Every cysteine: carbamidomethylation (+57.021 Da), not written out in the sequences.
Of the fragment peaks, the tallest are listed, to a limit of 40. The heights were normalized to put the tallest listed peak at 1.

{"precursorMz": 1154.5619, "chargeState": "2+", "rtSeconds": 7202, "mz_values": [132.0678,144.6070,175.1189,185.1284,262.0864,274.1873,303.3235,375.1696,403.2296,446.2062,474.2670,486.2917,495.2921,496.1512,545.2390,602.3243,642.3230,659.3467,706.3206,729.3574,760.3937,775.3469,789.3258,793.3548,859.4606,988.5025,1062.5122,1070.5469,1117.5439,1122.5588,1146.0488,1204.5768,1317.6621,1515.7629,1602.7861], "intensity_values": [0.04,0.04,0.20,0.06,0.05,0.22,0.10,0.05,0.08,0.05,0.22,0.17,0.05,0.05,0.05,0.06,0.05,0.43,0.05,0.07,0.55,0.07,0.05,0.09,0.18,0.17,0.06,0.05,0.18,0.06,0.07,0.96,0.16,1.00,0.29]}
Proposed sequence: ALLGGM(ox)M(ox)SPTISEEVTGQAEVR
Assignment confidence: 99%
Mods: oxidation on M6 and oxidation on M7 | Calculated mass: 2307.1086 Da | Backbone bonds with an ion: 15 of 21 | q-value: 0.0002 | Precursor neutral mass: 2307.109 Da
Ions assigned:
- y1, 175.1189
- b2, 185.1284
- internal GGM(ox), 262.0864
- y2, 274.1873
- internal LGGM(ox), 375.1696
- y3, 403.2296
- y4, 474.2670
- b6-CH4SO, 495.2921
- y5, 602.3243
- y6-NH3, 642.3230
- y6, 659.3467
- b7, 706.3206
- b8-CH4SO, 729.3574
- y7, 760.3937
- b8-H2O, 775.3469
- b8, 793.3548
- y8, 859.4606
- y9, 988.5025
- y10, 1117.5439
- prec-CH4SO(2+), 1122.5588
- prec-NH3(2+), 1146.0488
- y11, 1204.5768
- y12, 1317.6621
- y14, 1515.7629
- y15, 1602.7861

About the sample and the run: Recorded for this sample: organism: microbial mat metagenome (Epsilon- and Gammaproteobacteria); material: filamentous microbial biofilm; setting: shallow-water marine gas vent, about 3 m depth; extract: total protein, Laemmli buffer and urea, in-gel trypsin digest; method: label-free nanoLC-MS/MS, C18, Q Exactive HF, data-dependent acquisition. For digestion, trypsin was used.